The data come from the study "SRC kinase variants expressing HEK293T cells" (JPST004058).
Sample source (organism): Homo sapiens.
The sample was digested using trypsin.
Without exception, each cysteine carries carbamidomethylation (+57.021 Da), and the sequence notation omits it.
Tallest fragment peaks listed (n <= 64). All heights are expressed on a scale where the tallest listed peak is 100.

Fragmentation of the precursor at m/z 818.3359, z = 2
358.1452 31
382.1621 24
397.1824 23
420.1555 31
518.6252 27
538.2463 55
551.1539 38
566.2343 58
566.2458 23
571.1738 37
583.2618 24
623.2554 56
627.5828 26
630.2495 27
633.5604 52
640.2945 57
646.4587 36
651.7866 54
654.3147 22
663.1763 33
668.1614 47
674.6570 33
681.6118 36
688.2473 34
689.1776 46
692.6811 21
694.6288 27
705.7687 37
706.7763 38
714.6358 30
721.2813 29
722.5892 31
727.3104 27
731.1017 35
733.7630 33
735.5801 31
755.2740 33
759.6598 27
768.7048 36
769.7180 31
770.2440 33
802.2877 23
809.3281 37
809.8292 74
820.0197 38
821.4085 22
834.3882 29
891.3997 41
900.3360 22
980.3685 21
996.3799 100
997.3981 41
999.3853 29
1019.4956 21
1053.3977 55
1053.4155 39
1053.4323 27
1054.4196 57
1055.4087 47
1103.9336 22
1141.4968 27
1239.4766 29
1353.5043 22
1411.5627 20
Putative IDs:
- GPAGNWGPPGDY[Phospho]PDR | 99%
Modified residues: phosphorylation on Y12
Error: +3.5 ppm
Backbone bonds with an ion: 7 of 14
Protein match: Protein PRRC2A (PRRC2A, P48634)
Observed mass: 1634.657 Da
Order not shown by the fragments: G1-A3, D11-R15
Annotation:
802.2877,y6
996.3799,y8
1053.3977,y9
1239.4766,y10
1353.5043,y11
705.7687,y12++
397.1824,b5
583.2618,b6
640.2945,b7
834.3882,b9
891.3997,b10
566.2343,b6-NH3
623.2554,b7-NH3
809.3281,p-H2O++
809.8292,p-NH3++